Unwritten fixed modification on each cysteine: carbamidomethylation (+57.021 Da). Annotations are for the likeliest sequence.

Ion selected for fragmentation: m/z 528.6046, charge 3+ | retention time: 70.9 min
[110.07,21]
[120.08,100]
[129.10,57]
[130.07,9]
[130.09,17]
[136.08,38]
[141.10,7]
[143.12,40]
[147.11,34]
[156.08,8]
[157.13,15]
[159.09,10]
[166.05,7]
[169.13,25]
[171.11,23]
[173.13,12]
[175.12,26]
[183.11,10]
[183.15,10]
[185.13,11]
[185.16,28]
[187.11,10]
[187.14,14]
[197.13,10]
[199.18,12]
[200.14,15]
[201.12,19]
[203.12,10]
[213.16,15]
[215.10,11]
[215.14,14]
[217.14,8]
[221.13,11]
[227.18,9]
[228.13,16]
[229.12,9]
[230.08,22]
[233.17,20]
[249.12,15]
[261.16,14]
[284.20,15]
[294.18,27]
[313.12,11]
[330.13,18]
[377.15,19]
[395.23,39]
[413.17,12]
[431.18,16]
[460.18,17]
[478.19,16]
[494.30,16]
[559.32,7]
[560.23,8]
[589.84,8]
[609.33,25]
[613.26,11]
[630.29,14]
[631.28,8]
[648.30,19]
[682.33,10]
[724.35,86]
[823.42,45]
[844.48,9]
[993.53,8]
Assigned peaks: y1 (147.11), y2 (294.18), y3 (395.23), y4 (494.30), y5 (609.33), y6 (724.35), y7 (823.42), y9 (993.53), b2 (230.08), b3 (377.15), b4 (478.19), b6 (648.30), y1-H2O (129.10), y1-NH3 (130.09), b4-H2O (460.18), b6-H2O (630.29), int. IG-CO (143.12), int. IG (171.11), int. VT-CO (173.13), int. VT-H2O (183.11), int. IV-CO (185.16), int. VD-CO (187.11), int. TI-CO (187.14), int. TI-H2O (197.13), int. VT (201.12), int. IV (213.16), int. VD (215.10), int. TI (215.14), int. FT-CO (221.13), int. FT (249.12), int. IGI (284.20), int. VDD (330.13), int. DDVT (431.18), imm. F (120.08)
Assignment: NDFTIGIVDDVTFK
Probability: 99%
Competing matches: none found
Bond coverage: 12 of 13
Observed mass: 1582.792 Da

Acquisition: Protease for the digest: trypsin. Tandem mass spectra were obtained on Orbitrap Exploris 480 by means of HCD fragmentation.